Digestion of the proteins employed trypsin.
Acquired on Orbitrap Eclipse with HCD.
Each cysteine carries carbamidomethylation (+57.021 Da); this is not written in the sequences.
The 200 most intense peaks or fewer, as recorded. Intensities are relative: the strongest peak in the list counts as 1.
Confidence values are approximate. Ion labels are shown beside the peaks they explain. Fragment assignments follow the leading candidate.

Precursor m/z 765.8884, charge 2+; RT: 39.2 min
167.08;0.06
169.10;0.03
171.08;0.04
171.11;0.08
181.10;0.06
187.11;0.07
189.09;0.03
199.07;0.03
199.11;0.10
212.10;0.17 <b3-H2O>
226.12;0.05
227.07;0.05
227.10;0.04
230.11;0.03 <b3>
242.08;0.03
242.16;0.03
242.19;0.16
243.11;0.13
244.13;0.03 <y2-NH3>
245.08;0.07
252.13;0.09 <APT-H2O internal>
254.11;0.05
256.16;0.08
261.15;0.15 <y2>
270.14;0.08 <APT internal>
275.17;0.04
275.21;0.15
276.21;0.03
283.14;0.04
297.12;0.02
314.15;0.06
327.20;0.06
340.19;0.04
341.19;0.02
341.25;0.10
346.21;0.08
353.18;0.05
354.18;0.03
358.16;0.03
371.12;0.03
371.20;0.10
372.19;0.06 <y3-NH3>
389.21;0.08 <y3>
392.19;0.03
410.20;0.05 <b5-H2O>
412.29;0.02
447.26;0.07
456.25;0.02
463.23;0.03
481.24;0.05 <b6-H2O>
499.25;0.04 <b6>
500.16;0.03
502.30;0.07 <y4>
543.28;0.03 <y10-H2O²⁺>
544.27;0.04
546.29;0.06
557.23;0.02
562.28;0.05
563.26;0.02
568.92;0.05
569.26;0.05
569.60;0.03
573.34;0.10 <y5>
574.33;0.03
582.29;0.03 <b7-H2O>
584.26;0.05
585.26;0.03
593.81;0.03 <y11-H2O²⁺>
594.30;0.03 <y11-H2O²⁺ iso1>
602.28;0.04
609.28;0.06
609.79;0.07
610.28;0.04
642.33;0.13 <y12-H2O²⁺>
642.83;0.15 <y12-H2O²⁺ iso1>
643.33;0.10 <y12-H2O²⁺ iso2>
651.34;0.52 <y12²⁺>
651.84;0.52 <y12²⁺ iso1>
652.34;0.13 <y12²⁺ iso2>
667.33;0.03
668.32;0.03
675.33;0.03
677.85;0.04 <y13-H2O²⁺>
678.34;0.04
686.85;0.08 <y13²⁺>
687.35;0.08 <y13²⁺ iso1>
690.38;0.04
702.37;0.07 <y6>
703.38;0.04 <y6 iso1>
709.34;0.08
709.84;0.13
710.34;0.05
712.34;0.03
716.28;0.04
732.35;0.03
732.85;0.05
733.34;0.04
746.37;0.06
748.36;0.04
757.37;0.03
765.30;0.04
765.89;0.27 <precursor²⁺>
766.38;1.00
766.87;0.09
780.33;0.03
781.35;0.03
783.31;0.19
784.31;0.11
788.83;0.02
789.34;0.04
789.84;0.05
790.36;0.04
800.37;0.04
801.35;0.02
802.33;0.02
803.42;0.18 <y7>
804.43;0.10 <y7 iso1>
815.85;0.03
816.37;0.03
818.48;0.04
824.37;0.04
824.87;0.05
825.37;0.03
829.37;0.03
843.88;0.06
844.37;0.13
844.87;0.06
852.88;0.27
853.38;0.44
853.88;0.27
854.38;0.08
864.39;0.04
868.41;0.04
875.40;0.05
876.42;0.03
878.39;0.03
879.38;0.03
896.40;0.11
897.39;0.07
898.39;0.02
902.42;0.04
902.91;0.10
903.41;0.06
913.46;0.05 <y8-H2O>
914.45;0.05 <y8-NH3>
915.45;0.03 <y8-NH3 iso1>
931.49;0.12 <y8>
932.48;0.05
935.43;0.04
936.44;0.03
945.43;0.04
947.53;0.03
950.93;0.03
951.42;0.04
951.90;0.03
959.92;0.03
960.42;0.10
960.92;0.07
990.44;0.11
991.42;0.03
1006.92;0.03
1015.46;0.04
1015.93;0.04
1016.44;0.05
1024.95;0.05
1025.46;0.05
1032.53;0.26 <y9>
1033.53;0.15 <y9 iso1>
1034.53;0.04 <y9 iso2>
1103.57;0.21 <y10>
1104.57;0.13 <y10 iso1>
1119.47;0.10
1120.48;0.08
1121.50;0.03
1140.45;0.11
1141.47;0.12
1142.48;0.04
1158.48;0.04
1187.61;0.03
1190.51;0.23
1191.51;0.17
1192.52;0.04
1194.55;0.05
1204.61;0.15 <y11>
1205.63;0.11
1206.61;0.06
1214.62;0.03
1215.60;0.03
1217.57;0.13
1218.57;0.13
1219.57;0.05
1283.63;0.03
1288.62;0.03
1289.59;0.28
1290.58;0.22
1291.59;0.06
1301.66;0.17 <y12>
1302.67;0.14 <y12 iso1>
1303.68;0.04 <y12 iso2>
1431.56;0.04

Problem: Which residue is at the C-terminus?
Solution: Lysine, K.

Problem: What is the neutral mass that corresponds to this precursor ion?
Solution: Take the m/z, subtract 1.00728, multiply what remains by 2, and you get 1529.762 Da.

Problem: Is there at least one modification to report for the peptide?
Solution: No, none.

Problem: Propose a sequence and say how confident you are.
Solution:
1. ASAPTATQTEALQNK 99%

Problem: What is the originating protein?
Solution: Pyridoxal-dependent decarboxylase domain-containing protein 1 (H671_1g2072, A0A061IPF9), residues 755 to 769 (not unique: other genes encoding it, 3).

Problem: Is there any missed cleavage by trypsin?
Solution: Zero.

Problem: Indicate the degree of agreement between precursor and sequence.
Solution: The calculated value is m/z 765.8916, and the resulting error is -4.1 ppm.